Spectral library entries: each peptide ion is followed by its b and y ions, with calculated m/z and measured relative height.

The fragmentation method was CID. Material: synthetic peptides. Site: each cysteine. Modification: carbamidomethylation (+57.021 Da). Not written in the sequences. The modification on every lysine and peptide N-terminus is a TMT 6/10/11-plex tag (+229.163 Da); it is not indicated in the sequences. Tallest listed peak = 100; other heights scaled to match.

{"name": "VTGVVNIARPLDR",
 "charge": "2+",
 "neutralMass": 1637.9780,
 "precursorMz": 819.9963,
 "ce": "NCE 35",
 "peaks": [[329.239, 3, "b1"], [430.286, 2, "b2"], [487.308, 2, "b3"], [500.283, 4, "y4"], [570.359, 5, "b9²⁺"], [586.376, 4, "b4"], [656.384, 1, "y5"], [675.427, 2, "b11²⁺"], [685.445, 4, "b5"], [732.940, 100, "b12²⁺"], [799.488, 7, "b6"], [912.572, 3, "b7"], [983.609, 2, "b8"], [1139.710, 7, "b9"], [1310.754, 1, "y12"], [1464.874, 19, "b12"]]}

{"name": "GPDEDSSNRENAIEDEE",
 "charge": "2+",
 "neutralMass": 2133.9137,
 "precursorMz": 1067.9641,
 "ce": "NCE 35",
 "peaks": [[499.271, 23, "b3"], [594.278, 2, "b9²⁺"], [628.314, 4, "b4"], [658.799, 2, "b10²⁺"], [715.821, 4, "b11²⁺"], [743.341, 36, "b5"], [751.339, 7, "b12²⁺"], [807.881, 8, "b13²⁺"], [830.373, 2, "b6"], [872.403, 22, "b14²⁺"], [917.405, 1, "b7"], [929.916, 100, "b15²⁺"], [994.438, 17, "b16²⁺"], [1031.448, 2, "b8"], [1104.480, 2, "y9"], [1187.549, 1, "b9"], [1218.523, 1, "y10"], [1305.555, 1, "y11"], [1316.592, 2, "b10"], [1392.587, 27, "y12"], [1507.614, 3, "y13"], [1636.657, 11, "y14"], [1848.737, 2, "y16"]]}

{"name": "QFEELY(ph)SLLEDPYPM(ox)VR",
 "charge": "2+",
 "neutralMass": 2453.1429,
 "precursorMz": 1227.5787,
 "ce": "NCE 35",
 "peaks": [[358.229, 2, "b1"], [505.297, 4, "b2"], [518.276, 6, "y4"], [634.340, 10, "b3"], [681.339, 1, "y5"], [763.382, 10, "b4"], [778.392, 84, "y6"], [876.466, 10, "b5"], [893.419, 9, "y7"], [975.434, 2, "y15²⁺"], [1022.461, 7, "y8"], [1048.968, 2, "y16²⁺"], [1119.496, 16, "b6"], [1135.545, 6, "y9"], [1206.528, 4, "b7"], [1248.629, 3, "y10"], [1319.612, 12, "b8"], [1335.661, 5, "y11"], [1432.696, 14, "b9"], [1561.739, 19, "b10"], [1578.691, 13, "y12"], [1676.766, 100, "b11"], [1691.775, 3, "y13"], [1936.882, 5, "b13"]]}